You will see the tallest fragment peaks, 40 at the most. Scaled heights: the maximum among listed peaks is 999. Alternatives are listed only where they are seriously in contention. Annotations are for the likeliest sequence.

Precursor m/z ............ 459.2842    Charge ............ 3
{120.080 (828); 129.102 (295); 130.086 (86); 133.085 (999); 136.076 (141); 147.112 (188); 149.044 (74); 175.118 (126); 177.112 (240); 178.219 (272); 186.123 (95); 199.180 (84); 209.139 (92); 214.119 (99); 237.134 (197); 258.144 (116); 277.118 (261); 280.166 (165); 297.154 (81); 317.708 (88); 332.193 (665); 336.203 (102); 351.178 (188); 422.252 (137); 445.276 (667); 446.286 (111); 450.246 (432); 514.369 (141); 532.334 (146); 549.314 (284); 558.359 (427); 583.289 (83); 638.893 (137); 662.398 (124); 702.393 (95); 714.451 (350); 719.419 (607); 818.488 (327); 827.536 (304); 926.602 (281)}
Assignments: y1 = 147.112; y3 = 332.193; y4 = 445.276; y5 = 558.359; y7 = 714.451; y8 = 827.536; y9 = 926.602; y10++ = 532.334; y12++ = 638.893; b2 = 214.119; b4 = 450.246; b5 = 549.314; b6 = 662.398; b7 = 719.419; b8 = 818.488; y1-H2O = 129.102; y1-NH3 = 130.086; y2-NH3 = 258.144; b7-NH3 = 702.393; a2 = 186.123; a4 = 422.252; int(VH-CO) = 209.139; int(VH) = 237.134; int(VHV) = 336.203; int(NVH) = 351.178
Proposed peptide: VNVHVLGVLLGQK (99%)
Molecular formula: C63H110N18O16 | Theoretical neutral mass: 1374.8347 Da | Backbone bonds with an ion: 11 of 12 | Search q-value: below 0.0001 | Stretches of unproven order: G11-Q12

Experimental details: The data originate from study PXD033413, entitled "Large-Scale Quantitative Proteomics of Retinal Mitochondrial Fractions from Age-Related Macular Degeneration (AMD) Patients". Sample from Homo sapiens. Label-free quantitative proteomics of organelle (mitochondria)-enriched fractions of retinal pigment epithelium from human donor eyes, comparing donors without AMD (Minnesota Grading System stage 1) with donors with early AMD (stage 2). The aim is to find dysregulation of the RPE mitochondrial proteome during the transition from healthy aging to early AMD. Experimental condition: material: retinal pigment epithelium, organelle-enriched fraction; clinical group: no AMD (Minnesota Grading System stage 1). Protein cleavage by trypsin. Which instrument? Orbitrap Fusion Lumos.